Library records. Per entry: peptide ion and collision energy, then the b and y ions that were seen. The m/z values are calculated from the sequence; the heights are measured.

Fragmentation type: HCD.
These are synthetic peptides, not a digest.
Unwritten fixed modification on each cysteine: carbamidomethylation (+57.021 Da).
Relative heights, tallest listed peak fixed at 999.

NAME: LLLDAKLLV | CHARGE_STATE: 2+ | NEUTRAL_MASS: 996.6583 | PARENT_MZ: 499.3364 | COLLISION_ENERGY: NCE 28
m/z | INTENSITY | label
--- | --- | ---
118.086 | 130 | y_1
227.175 | 899 | b_2
231.170 | 50 | y_2
340.259 | 50 | b_3
384.255 | 20 | b_7++
386.252 | 80 | y_7++
442.794 | 30 | y_8++
455.286 | 30 | b_4
472.349 | 70 | y_4
526.324 | 30 | b_5
543.386 | 200 | y_5
654.419 | 579 | b_6
658.413 | 430 | y_6
767.503 | 240 | b_7
771.497 | 999 | y_7
880.587 | 100 | b_8
884.582 | 120 | y_8
END

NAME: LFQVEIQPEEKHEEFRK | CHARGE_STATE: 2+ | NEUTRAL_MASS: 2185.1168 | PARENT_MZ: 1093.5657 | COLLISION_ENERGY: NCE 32
m/z | INTENSITY | label
--- | --- | ---
261.160 | 136 | b_2
303.214 | 45 | y_2
389.218 | 454 | b_3
450.282 | 114 | y_3
488.287 | 114 | b_4
579.325 | 68 | y_4
617.329 | 272 | b_5
664.833 | 68 | y_10++
708.367 | 91 | y_5
730.413 | 91 | b_6
785.405 | 45 | y_12++
845.426 | 204 | y_6
849.926 | 45 | y_13++
858.472 | 68 | b_7
899.460 | 136 | y_14++
963.489 | 91 | y_15++
973.521 | 136 | y_7
1020.513 | 45 | b_16++
1037.024 | 91 | y_16++
1084.567 | 68 | b_9
1102.564 | 91 | y_8
1328.659 | 999 | y_10
1456.718 | 340 | y_11
1569.802 | 204 | y_12
1698.845 | 136 | y_13
1797.913 | 68 | y_14
END

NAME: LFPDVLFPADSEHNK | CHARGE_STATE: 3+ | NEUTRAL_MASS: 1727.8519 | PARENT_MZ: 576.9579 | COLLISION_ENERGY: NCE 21
m/z | INTENSITY | label
--- | --- | ---
261.156 | 242 | y_2
449.207 | 50 | y_8++
522.741 | 20 | y_9++
572.308 | 91 | b_5
579.283 | 20 | y_10++
628.817 | 30 | y_11++
686.331 | 20 | y_12++
729.316 | 10 | y_6
734.857 | 999 | y_13++
808.391 | 20 | y_14++
897.406 | 111 | y_8
1044.474 | 30 | y_9
END

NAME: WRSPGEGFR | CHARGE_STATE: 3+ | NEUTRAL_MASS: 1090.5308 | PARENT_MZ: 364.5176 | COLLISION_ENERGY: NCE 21
m/z | INTENSITY | label
--- | --- | ---
175.119 | 110 | y_1
190.108 | 50 | y_3++
292.651 | 100 | b_5++
322.187 | 100 | y_2
331.666 | 80 | y_6++
357.172 | 130 | b_6++
375.182 | 40 | y_7++
379.209 | 889 | y_3
430.220 | 160 | b_3
453.233 | 999 | y_8++
508.251 | 290 | y_4
565.273 | 280 | y_5
584.294 | 290 | b_5
713.337 | 40 | b_6
END

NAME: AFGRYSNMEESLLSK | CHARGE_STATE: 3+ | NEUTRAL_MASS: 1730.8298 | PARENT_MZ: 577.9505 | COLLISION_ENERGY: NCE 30
m/z | INTENSITY | label
--- | --- | ---
147.113 | 110 | y_1
219.113 | 130 | b_2
234.145 | 430 | y_2
347.229 | 240 | y_3
398.690 | 50 | b_7++
432.235 | 30 | b_4
460.313 | 100 | y_4
464.211 | 40 | b_8++
468.739 | 30 | y_8++
528.732 | 40 | b_9++
547.345 | 310 | y_5
595.299 | 80 | b_5
676.388 | 669 | y_6
682.331 | 110 | b_6
757.369 | 999 | y_13++
796.374 | 679 | b_7
805.430 | 549 | y_7
830.904 | 240 | y_14++
927.414 | 200 | b_8
936.471 | 110 | y_8
1050.514 | 10 | y_9
1056.457 | 70 | b_9
END